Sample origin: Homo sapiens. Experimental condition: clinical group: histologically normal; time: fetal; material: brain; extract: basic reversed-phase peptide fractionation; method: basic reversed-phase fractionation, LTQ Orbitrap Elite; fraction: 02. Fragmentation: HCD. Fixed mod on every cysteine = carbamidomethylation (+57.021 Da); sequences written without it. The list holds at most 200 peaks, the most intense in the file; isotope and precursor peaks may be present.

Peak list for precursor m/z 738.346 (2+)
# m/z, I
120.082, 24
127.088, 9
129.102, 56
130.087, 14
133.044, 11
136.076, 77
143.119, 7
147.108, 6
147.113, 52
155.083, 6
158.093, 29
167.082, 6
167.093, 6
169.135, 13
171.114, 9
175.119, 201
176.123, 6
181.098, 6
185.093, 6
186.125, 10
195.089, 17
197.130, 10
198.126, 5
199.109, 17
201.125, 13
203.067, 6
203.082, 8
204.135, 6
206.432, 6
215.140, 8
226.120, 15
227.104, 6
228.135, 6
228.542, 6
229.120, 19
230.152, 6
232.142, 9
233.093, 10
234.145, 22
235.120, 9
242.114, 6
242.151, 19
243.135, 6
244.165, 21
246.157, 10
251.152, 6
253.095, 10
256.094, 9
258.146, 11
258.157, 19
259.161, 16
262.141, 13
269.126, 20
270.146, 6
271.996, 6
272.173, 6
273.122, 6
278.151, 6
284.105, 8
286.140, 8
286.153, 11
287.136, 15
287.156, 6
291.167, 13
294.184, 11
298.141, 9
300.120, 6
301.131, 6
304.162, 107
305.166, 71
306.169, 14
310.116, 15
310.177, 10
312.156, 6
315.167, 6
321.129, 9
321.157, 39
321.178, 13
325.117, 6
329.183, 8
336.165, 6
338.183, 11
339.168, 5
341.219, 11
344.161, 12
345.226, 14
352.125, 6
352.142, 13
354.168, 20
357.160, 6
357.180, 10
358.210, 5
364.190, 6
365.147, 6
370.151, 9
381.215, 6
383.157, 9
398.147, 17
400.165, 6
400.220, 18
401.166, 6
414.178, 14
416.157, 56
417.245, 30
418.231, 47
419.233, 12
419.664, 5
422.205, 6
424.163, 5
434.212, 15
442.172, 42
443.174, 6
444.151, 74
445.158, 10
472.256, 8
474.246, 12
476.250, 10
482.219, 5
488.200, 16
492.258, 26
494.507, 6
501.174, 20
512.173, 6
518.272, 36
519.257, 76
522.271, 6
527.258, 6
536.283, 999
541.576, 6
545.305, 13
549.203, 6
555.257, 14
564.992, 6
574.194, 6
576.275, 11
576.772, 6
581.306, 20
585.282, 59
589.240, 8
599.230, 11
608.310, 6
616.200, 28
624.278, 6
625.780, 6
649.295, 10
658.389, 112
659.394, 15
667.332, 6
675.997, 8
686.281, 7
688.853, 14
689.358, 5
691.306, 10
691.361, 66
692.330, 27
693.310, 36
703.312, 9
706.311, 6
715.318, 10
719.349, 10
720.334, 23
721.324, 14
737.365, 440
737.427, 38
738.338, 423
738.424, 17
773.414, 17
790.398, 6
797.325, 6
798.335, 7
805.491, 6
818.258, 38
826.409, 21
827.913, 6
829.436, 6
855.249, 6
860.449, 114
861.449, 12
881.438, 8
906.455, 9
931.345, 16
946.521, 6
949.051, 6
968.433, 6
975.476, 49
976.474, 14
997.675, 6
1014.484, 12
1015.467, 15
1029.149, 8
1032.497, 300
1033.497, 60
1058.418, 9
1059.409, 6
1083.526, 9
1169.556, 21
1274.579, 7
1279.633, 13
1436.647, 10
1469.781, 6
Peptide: (ac)-TYHGDSDLQLER
Assignment confidence: 90%
Modified residues: acetylation on the N-terminus; Monoisotopic mass: 1474.6688 Da; Intensity explained: 33%; Precursor neutral mass: 1474.677 Da; Order not fixed by the main ion series: T1-Y2
Fragment matches: imm Y (136.076), y1-NH3 (158.093), y1 (175.119), y1 13C (176.123), y2-H2O (286.153), y2-NH3 (287.136), y2 (304.162), internal HGD (310.116), b6 2+ (352.142), internal DLQ (357.180), y3-NH3 (400.220), y3 (417.245), y4 (545.305), y10-H2O 2+ (576.275), y10-H2O 2+ 13C (576.772), y10 2+ (585.282), y5 (658.389), y5 13C (659.394), precursor 2+ (738.338), y6 (773.414), y7 (860.449), y7 13C (861.449), y8 (975.476), y8 13C (976.474), y9-H2O (1014.484), y9-NH3 (1015.467), y9 (1032.497), y9 13C (1033.497), y10 (1169.556)